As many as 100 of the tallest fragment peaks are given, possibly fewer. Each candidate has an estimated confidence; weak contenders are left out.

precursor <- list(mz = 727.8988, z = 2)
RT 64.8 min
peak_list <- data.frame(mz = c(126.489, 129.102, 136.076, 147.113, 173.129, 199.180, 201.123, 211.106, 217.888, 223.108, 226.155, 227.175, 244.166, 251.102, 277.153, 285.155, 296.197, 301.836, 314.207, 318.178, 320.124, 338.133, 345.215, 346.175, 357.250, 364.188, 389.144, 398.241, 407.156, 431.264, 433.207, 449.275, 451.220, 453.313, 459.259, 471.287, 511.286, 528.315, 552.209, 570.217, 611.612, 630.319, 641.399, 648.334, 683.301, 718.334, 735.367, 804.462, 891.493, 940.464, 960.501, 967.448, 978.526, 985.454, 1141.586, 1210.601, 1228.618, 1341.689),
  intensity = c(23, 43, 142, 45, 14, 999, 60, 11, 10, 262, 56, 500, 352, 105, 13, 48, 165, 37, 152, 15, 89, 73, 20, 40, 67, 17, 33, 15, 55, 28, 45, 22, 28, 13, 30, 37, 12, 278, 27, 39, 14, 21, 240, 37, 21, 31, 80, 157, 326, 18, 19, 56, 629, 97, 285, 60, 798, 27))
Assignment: LLSYSSYLGNLPK
Chance of being right: 99%
Molecular formula: C68H107N15O20; Monoisotopic mass: 1453.7817 Da; Error: +0.9 ppm; Matched intensity: 88%; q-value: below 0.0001; Species: Sordaria macrospora; Residues the ladder does not order: none
Fragment assignments:
- y_1-H2O, 129.102
- Y immonium, 136.076
- y_1, 147.113
- internal LS-CO, 173.129
- a_2, 199.180
- internal LS, 201.123
- internal SY-CO, 223.108
- y_2-H2O, 226.155
- b_2, 227.175
- y_2, 244.166
- internal SY, 251.102
- internal YL, 277.153
- internal LGN, 285.155
- b_3-H2O, 296.197
- b_3, 314.207
- internal SYS-H2O, 320.124
- internal SYS, 338.133
- internal LSY-H2O, 346.175
- y_3, 357.250
- internal LSY, 364.188
- internal LGNL, 398.241
- internal LSYS, 451.220
- b_4-H2O, 459.259
- y_4, 471.287
- y_5-NH3, 511.286
- y_5, 528.315
- y_6, 641.399
- y_7, 804.462
- y_8, 891.493
- y_9, 978.526
- y_10, 1141.586
- y_11-H2O, 1210.601
- y_11, 1228.618

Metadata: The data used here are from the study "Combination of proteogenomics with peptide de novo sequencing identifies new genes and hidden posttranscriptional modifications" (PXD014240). Origin (species): Sordaria macrospora. Sample details: strain: R19027 (wild type); genotype: wild type; genome: PRJNA391581; material: mycelium; time: 7 days; medium: BMM liquid medium; method: trypsin digestion, pH 8. Enzymatic digestion was performed using trypsin.